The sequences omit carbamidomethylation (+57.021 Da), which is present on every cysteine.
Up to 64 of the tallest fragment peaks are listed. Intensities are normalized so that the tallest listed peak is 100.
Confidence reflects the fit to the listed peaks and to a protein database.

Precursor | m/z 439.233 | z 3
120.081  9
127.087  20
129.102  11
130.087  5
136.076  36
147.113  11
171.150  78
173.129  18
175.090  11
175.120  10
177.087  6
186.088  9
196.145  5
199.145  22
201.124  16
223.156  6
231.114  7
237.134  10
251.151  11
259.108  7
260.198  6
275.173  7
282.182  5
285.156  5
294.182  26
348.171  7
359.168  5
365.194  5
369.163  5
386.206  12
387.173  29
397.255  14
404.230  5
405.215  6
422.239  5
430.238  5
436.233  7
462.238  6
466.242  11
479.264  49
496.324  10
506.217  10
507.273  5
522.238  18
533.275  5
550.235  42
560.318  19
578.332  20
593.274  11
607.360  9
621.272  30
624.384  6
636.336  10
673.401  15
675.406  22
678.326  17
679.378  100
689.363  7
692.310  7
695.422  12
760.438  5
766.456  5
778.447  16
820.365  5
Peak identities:
  147.113 y1 +K
  260.198 y2 +L
  397.255 y3 +H
  496.324 y4 +V
  624.384 y5 +Q
  695.422 y6 +A
  766.456 y7 +A
  387.173 b4
  550.235 b5 +Y
  621.272 b6 +A
  692.310 b7 +A
  820.365 b8 +Q
  129.102 y1-H2O
  130.087 y1-NH3
  607.360 y5-NH3
  369.163 b4-H2O
  522.238 a5
  593.274 a6
  365.194 int(QVH)
  436.233 int(AQVH)
  136.076 imm. Y
Putative peptide: M(+15.99)GVT(-18.01)YAAQVHLK (confidence 85%)
Mods: oxidation on M1 and dehydration on T4
Monoisotopic mass: 1314.6754 Da
Bond coverage: 8 of 11

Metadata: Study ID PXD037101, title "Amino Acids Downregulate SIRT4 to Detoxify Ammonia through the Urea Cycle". The sample under study is from Mus musculus. Conditions of this sample: material: liver; extract: carbamyl-lysine peptide immunoenrichment. Protein digestion was performed with trypsin. Fragmentation was carried out by HCD, with Orbitrap Fusion Lumos as the instrument.